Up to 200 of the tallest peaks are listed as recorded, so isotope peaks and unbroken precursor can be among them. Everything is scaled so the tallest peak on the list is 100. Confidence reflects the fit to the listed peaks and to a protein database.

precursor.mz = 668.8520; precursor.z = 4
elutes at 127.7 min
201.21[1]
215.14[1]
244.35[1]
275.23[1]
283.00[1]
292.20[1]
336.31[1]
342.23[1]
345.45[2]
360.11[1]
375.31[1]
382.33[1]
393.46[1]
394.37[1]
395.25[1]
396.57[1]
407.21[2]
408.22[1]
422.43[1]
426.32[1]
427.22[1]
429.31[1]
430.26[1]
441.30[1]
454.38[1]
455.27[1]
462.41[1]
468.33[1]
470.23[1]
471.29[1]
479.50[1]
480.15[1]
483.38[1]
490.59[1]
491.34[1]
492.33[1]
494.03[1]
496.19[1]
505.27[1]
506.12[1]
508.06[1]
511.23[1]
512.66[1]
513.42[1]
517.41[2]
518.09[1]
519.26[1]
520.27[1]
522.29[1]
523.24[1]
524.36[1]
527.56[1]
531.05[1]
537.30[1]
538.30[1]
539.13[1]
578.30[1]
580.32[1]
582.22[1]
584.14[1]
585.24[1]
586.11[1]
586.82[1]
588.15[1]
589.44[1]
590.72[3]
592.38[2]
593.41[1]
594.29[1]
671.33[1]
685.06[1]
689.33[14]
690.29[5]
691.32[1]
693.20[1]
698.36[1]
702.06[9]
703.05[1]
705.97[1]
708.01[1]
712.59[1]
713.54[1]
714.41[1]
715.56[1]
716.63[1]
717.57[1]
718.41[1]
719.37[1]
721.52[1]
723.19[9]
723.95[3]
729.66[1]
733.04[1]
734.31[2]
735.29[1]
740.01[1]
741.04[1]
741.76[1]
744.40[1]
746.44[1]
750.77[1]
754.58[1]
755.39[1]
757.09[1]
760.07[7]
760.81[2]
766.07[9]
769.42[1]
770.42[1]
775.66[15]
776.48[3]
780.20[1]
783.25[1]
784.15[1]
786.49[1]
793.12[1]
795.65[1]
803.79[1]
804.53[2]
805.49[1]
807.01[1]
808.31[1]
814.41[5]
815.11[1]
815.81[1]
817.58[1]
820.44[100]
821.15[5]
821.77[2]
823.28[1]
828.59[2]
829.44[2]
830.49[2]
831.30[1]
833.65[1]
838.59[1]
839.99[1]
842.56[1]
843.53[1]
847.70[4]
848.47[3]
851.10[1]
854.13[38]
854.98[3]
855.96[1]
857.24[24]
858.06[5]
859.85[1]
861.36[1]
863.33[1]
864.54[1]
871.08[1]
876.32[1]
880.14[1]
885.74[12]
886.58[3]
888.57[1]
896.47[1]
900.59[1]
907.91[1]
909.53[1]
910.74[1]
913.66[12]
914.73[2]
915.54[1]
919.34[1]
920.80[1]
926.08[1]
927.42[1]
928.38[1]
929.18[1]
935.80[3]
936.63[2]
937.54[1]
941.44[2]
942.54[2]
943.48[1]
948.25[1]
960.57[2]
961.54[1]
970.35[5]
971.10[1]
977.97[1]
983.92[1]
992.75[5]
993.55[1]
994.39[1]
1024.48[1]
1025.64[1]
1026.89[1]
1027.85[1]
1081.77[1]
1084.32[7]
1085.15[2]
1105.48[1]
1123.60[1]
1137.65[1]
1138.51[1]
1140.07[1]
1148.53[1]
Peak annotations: 345.45 is y(6)^2 | 689.33 is y(6) | 690.29 is y(6) iso1 | 702.06 is y(11)^2 | 723.19 is y(17)^3 | 766.07 is y(18)^3 | 775.66 is y(12)^2 | 804.53 is y(7) | 805.49 is y(7) iso1 | 820.44 is y(19)^3 | 829.44 is b(7)-H2O | 854.13 is y(20)^3 | 857.24 is y(13)^2 | 913.66 is y(14)^2 | 941.44 is y(8) | 970.35 is y(15)^2 | 992.75 is b(15)^2 | 1084.32 is y(17)^2
Sequences that fit:
- ITYQDLLLYFYK[+57.0215]IHDPTTTNR: fair

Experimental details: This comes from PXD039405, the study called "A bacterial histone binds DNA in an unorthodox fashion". Sample details: organism: Bdellovibrio bacteriovorus; material: cells; extract: sucrose gradient top fraction (soluble cytosolic proteins); method: LTQ Orbitrap Velos, CID, 120 min stepped gradient. Enzyme: trypsin. Fragmentation was carried out by CID. Expect fragment mass errors of up to 0.5 m/z.